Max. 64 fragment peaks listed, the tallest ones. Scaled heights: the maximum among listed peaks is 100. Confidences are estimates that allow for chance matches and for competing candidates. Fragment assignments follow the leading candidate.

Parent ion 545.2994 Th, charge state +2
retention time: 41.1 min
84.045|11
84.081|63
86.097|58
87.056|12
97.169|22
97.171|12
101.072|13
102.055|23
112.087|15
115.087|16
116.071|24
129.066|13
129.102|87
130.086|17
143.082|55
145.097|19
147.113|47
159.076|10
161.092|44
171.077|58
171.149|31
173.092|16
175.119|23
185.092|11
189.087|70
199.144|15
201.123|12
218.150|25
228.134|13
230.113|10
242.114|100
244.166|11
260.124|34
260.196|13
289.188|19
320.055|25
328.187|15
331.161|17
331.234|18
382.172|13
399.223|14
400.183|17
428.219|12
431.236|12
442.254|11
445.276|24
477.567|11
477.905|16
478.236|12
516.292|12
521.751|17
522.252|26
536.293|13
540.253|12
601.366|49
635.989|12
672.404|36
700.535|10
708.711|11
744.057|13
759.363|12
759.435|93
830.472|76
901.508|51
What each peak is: y1 147.113, y2 218.150, y3 289.188, y5 445.276, y7 601.366, y8 672.404, y9 759.435, y10 830.472, y11 901.508, b2 189.087, b3 260.124, b4 331.161, y1-H2O 129.102, y1-NH3 130.086, y2-NH3 201.123, y11-H2O^2+ 442.254, b2-H2O 171.077, b3-H2O 242.114, b5-H2O 400.183, a2 161.092, precursor-H2O^2+ 536.293, int AG-CO 101.072, int AA-CO 115.087, int AG 129.066, int AA 143.082, int TA-CO 145.097, int AS 159.076, int TA 173.092, int AGV 228.134, int AAS 230.113, immonium K-NH3 84.081
Top hit: STAASAGVGVAAK (99%)
Chemical formula: C45H80N14O17 | Calculated mass: 1088.5826 Da | Precursor mass error: +1.5 ppm | Explained intensity: 67% | Backbone bonds with an ion: 9 of 12 | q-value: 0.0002 | Observed mass: 1088.584 Da

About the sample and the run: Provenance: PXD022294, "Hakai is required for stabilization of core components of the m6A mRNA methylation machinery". Organism of origin: Drosophila melanogaster. Sample details: strain: S2R+; material: cells; genotype: control knockdown (lacZ dsRNA). Proteolytic enzyme: trypsin. The fragmentation method was HCD, and the measurements were made on Q Exactive Plus.